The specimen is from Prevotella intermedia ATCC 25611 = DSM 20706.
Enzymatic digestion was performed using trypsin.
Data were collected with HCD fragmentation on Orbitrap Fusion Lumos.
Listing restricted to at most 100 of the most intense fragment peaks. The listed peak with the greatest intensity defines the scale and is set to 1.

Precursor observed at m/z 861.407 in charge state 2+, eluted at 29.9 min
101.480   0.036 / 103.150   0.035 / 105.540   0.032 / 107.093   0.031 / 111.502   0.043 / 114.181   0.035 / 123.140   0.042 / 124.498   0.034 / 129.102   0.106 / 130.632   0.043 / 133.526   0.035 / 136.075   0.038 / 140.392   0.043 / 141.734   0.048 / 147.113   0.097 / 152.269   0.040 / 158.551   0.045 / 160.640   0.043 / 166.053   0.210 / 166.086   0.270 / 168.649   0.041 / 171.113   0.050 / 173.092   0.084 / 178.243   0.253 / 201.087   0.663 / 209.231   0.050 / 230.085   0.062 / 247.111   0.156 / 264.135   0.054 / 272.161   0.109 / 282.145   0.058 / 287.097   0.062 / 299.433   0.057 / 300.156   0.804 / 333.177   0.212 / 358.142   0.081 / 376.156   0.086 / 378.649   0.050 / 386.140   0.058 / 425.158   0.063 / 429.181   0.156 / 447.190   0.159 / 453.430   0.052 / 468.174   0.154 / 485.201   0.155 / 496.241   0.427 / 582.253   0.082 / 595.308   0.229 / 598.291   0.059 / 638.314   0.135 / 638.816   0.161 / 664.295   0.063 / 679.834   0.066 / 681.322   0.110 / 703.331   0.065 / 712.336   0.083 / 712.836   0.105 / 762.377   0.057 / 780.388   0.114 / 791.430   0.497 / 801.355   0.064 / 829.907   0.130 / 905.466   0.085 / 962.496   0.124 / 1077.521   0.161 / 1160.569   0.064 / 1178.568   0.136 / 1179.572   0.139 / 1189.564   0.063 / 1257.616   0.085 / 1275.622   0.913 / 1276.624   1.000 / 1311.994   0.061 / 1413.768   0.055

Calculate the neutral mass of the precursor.
It comes to 1720.799 Da, via (m/z − 1.00728) × 2.

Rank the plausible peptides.
#1 AEVM(ox)PTDGNPVVYGEK (0.99)

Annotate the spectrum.
1276.62 y12 isotope | 1275.62 y12 | 300.16 b3 | 201.09 b2 | 791.43 y7 | 496.24 y4 | 595.31 y5 | 333.18 y3 | 638.82 y12^2+ isotope | 1077.52 y10 | 447.19 b4 | 247.11 VM(ox) internal | 429.18 b4-18 | 485.20 PTDGN internal | 1179.57 y11 isotope | 1178.57 y11 | 638.31 y12^2+ | 962.50 y9 | 272.16 a3 | 129.10 y1-18 | 147.11 y1 | 376.16 EVM(ox) internal | 905.47 y8 | 1257.62 y12-18 | 173.09 a2 | 582.25 PTDGNP internal | 358.14 EVM(ox)-18 internal | 287.10 DGN internal | 282.15 b3-18 | 136.08 imm. Y

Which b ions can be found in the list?
b2, b3 and b4.